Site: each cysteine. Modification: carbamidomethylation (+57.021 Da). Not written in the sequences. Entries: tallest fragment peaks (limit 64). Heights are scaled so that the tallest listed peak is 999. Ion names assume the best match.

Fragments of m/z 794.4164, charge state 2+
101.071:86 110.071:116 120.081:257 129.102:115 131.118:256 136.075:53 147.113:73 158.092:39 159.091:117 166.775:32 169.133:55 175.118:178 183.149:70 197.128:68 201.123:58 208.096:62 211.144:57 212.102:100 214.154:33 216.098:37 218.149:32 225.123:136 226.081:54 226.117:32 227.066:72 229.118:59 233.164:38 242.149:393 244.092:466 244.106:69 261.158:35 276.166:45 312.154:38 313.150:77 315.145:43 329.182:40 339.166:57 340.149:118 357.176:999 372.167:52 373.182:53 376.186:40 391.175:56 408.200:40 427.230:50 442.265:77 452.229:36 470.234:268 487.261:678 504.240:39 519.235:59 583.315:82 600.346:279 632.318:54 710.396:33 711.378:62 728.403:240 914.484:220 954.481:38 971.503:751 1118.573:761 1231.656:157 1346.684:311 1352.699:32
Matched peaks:
175.12 → y1+ +R
276.17 → y2+ +T
487.26 → y4+ +PN
600.35 → y5+ +L
728.40 → y6+ +Q
914.48 → y7+ +W
971.50 → y8+ +G
1118.57 → y9+ +F
1231.66 → y10+ +I
1346.68 → y11+ +D
242.15 → b2+ +IQ
357.18 → b3+ +D
158.09 → y1-NH3+
373.18 → y3-NH3+
470.23 → y4-NH3+
583.32 → y5-NH3+
710.40 → y6-H2O+
711.38 → y6-NH3+
954.48 → y8-NH3+
225.12 → b2-NH3+
339.17 → b3-H2O+
340.15 → b3-NH3+
214.15 → a2+
329.18 → a3+
183.15 → internal LP-CO
201.12 → internal DI-CO
211.14 → internal LP
212.10 → internal PN
216.10 → internal NT
229.12 → internal DI
233.16 → internal IF-CO
244.09 → internal QD
244.11 → internal GW
261.16 → internal IF
313.15 → internal PNT
315.15 → internal WQ
372.17 → internal GWQ
376.19 → internal DIF
391.18 → internal FGW
504.24 → internal QDIF
519.24 → internal FGWQ
101.07 → Imm-Q
120.08 → Imm-F
159.09 → Imm-W
Match: IQDIFGWQLPNTR
Posterior probability: 99%
Modifications: none
Monoisotopic mass: 1586.8205 Da
Share of listed intensity explained: 85%
Species: Homo sapiens
Neutral mass: 1586.818 Da

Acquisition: The sample was taken from Homo sapiens. Recorded for this sample: clinical group: histologically normal; time: adult; material: kidney; extract: SDS-PAGE gel protein fractionation; method: gel fractionation, LTQ Orbitrap Velos; fraction: 11. Fragmentation method: HCD.